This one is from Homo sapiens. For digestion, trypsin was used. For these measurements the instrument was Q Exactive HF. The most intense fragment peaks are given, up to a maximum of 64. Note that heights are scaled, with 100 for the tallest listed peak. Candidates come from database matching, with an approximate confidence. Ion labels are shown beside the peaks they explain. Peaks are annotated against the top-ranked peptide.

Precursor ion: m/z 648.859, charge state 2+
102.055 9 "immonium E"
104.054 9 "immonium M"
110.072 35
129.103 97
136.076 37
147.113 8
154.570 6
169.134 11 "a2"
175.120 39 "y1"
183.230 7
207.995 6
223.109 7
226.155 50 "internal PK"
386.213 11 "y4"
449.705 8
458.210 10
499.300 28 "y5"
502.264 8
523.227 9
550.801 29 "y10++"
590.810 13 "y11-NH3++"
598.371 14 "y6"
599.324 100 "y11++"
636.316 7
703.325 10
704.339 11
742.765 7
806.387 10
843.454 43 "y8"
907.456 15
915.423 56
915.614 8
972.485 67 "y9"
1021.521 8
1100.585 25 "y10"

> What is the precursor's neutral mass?
Mass (neutral) 1295.703 Da, computed as (m/z − 1.00728) × 2.

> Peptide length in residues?
12 residues.

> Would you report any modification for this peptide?
None.

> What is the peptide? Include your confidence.
1) VPKENMVLGPGR, confident, 99%

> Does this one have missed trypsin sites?
1 skipped, after K3.